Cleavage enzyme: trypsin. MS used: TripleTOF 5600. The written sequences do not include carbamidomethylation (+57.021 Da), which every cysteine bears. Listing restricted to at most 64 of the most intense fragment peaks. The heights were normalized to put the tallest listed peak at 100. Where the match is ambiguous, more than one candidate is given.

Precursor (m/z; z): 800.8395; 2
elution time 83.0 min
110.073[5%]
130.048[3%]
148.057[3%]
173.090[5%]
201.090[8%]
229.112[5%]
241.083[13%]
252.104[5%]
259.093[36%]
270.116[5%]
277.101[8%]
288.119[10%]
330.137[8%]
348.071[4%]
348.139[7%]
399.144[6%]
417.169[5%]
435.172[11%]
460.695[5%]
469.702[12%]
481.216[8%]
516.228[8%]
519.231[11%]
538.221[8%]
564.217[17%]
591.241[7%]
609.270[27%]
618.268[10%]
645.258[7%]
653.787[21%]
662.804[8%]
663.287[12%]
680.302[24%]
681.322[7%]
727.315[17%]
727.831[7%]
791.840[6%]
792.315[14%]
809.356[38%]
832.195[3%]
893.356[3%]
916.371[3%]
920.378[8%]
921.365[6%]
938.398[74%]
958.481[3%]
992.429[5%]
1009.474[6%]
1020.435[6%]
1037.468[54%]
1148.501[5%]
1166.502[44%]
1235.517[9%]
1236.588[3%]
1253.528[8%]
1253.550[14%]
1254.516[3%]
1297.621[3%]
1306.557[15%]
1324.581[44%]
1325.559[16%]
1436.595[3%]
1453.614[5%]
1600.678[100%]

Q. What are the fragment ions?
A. 277.101 = y2; 348.139 = y3; 435.172 = y4; 564.217 = y5; 663.287 = y6; 792.315 = y7; 921.365 = y8; 481.216 = b4; 609.270 = b6; 680.302 = b7; 809.356 = b8; 938.398 = b9; 469.702 = b9++; 1037.468 = b10; 519.231 = b10++; 1166.502 = b11; 1253.550 = b12; 1324.581 = b13; 662.804 = b13++; 1453.614 = b14; 727.315 = b14++; 130.048 = y1-H2O; 259.093 = y2-H2O; 417.169 = y4-H2O; 920.378 = b9-H2O; 460.695 = b9-H2O++; 1020.435 = b10-NH3; 1148.501 = b11-H2O; 1235.517 = b12-H2O; 618.268 = b12-H2O++; 1306.557 = b13-H2O; 653.787 = b13-H2O++; 1436.595 = b14-NH3; 1009.474 = a10; 791.840 = precursor-H2O++; 1600.678 = precursor; 288.119 = int ESA; 110.073 = imm H

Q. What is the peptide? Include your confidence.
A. HNQTGAAEEVESAEE (prob. 99%)

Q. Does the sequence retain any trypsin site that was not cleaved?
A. Missed cleavages: none.

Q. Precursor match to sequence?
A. The error is -0.3 ppm, given a calculated m/z of 800.8397.

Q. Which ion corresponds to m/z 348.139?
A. m/z 348.139 is identified as y3, representing the last 3 residues (AEE), charge 1+.